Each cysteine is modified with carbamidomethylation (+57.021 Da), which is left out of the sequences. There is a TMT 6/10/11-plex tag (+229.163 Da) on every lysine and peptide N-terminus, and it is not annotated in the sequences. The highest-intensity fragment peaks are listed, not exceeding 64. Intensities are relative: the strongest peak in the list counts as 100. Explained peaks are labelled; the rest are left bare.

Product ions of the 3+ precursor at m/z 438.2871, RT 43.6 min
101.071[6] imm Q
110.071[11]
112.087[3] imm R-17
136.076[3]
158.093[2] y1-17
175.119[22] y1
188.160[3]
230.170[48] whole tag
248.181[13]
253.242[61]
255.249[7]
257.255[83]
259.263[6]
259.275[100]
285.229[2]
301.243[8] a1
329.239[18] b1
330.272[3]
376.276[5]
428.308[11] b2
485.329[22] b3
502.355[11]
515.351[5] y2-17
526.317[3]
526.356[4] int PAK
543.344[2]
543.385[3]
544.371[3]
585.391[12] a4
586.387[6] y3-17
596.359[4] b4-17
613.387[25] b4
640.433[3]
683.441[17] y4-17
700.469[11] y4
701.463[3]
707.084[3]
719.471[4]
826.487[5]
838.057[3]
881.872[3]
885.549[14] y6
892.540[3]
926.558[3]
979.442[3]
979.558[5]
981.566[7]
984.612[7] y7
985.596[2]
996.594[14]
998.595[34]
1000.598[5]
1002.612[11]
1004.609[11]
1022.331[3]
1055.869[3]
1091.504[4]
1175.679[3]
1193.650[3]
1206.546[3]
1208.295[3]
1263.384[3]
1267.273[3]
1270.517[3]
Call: VVGQPAKR, near certain, 99%
Formula: C53[13C]8H107N15[15N]2O14 | Monoisotopic mass: 1311.8392 Da | Error: +0.2 ppm | Intensity explained: 34% | Bond coverage: 5 of 7 | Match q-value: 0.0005 | Species: Mytilus galloprovincialis | Measured neutral mass: 1311.839 Da

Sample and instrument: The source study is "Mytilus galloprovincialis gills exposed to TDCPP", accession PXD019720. The sample was prepared from Mytilus galloprovincialis. Conditions of this sample: run type: fraction series; material: gills; mixed conditions: control, solvent control (acetone) and TDCPP 10 µg/L at 7 and 28 days; extract: high pH reversed-phase peptide fraction; fraction: fraction 8. Enzyme used for proteolysis: trypsin. Instrument: LTQ Orbitrap Elite.